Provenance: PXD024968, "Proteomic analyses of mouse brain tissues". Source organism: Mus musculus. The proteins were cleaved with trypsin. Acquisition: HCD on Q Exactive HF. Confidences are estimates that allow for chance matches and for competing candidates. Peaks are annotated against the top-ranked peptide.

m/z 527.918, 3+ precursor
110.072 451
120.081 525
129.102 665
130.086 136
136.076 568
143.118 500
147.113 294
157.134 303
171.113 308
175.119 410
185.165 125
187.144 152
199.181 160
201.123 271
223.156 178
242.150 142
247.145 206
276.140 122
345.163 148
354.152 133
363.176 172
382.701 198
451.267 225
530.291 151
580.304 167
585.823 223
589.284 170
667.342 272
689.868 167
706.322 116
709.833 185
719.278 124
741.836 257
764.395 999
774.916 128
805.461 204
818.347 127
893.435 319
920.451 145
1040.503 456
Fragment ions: 110.072 immonium H, 120.081 immonium F, 136.076 immonium Y, 143.118 a2, 171.113 b2, 175.119 y1, 382.701 y6^2+, 451.267 y3, 580.304 y4, 589.284 y9^2+, 667.342 y5, 706.322 y11^2+, 741.836 y12^2+, 764.395 y6, 818.347 b7, 893.435 y7, 1040.503 y8
Peptide call: VAM(ox)SHFEPSEYIR (99%)
Mods: oxidation on M3
Elemental formula: C70H104N18O22S
Theoretical neutral mass: 1580.7293 Da
Matched intensity: 57%
Bonds covered: 10 of 12
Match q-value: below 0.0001
Protein match: Aconitate hydratase, mitochondrial (Aco2, Q99KI0)
Protein's organism: Mus musculus